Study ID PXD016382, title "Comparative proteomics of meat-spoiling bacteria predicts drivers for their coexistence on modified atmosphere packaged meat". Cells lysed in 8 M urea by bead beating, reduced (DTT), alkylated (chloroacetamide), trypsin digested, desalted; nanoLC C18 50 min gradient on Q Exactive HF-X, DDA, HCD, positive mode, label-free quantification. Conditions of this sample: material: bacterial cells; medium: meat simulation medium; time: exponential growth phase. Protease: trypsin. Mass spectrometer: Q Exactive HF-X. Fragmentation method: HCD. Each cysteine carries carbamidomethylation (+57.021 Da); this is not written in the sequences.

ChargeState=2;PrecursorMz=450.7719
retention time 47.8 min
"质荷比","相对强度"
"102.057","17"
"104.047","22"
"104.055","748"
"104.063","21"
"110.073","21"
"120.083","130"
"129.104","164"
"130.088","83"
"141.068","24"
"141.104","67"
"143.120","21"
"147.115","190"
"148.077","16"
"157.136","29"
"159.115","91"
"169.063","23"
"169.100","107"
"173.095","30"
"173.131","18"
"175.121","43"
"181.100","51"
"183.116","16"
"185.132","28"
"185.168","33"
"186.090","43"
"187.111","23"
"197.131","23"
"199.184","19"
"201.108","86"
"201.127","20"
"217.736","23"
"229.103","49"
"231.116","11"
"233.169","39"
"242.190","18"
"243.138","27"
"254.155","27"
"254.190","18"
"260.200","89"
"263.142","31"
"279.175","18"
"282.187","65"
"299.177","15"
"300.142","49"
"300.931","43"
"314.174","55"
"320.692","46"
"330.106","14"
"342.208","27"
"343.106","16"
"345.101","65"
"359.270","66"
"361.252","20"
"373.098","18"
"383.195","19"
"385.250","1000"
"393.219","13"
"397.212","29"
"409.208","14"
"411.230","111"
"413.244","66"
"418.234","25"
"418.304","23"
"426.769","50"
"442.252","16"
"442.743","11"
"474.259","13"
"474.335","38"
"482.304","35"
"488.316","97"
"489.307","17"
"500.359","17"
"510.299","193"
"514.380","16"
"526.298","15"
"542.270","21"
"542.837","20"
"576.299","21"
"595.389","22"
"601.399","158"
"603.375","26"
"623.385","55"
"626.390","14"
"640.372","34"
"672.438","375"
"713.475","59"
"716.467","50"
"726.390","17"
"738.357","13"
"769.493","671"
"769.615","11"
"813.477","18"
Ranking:
1) MPAIEVLK	99%
Mods: none | Chemical formula: C41H73N9O11S | Calculated mass: 899.5150 Da | Matched intensity: 73% | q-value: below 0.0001 | From protein: 23S rRNA (Guanosine(2251)-2'-O)-methyltransferase RlmB (CKN69_03425, A0A2R7ZQY6) | Location: 54-61 | Taxon: Carnobacterium divergens | Neutral mass: 899.529 Da
Ions assigned: 102.057 = immonium E; 104.055 = immonium M; 129.104 = y1-H2O; 130.088 = y1-NH3; 141.104 = int PA-CO; 147.115 = y1; 157.136 = int AI-CO; 169.100 = int PA; 185.132 = int AI; 201.108 = a2; 229.103 = b2; 242.190 = y2-H2O; 243.138 = int IE; 260.200 = y2; 282.187 = int PAI; 300.142 = b3; 314.174 = int AIE; 342.208 = int IEV; 359.270 = y3; 385.250 = y7++; 411.230 = int PAIE; 413.244 = int AIEV; 488.316 = y4; 510.299 = int PAIEV; 542.270 = b5; 601.399 = y5; 623.385 = int PAIEVL; 672.438 = y6; 769.493 = y7